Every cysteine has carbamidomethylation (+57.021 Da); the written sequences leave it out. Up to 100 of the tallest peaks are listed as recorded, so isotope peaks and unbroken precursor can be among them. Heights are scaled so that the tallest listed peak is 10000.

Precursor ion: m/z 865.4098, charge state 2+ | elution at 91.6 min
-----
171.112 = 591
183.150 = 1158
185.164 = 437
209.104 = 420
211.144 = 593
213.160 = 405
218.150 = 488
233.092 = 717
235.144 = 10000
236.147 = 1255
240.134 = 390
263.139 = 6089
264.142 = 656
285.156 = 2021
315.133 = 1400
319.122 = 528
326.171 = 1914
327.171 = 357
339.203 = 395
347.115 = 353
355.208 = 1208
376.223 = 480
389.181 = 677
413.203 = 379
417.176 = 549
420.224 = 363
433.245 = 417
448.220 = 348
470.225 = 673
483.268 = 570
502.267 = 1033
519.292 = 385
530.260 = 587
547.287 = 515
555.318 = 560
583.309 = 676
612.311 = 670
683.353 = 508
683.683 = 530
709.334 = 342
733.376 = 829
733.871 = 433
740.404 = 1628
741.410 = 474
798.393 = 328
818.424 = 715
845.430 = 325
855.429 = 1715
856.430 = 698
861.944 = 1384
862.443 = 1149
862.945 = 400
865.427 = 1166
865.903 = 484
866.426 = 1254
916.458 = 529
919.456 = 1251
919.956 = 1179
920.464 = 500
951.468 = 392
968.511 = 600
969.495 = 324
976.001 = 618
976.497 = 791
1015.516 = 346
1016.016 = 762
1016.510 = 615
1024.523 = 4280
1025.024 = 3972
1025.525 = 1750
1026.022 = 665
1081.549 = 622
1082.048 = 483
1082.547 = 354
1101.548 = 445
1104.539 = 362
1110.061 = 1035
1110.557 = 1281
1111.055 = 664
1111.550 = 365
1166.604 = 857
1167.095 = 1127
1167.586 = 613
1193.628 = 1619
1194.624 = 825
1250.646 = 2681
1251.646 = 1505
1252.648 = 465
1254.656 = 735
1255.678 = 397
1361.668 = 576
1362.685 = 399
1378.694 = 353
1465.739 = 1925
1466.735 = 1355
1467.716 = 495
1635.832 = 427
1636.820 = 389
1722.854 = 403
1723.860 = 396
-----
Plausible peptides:
1. CWEPLQAHFTPTSR (probable)
Chemical formula: C77H112N22O22S
Theoretical neutral mass: 1728.8042 Da
Share of listed intensity explained: 3%
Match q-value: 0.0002
Neutral mass: 1728.805 Da
Fragment assignments: 319.122 a2 | 347.115 b2 | 683.353 y12-H2O 2+ | 845.430 y7 | 916.458 y8 | 1254.656 y11

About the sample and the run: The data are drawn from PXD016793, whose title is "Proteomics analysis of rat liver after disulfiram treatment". Sample: Rattus norvegicus. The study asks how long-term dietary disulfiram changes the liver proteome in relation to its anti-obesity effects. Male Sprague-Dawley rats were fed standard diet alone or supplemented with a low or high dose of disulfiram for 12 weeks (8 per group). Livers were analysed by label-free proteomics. Recorded for this sample: strain: Sprague-Dawley; material: liver; treatment: disulfiram; dose: 100 mg/kg body weight; medium: standard diet; time: 12 weeks. The protease used was trypsin. Fragmentation: HCD; instrument: Q Exactive.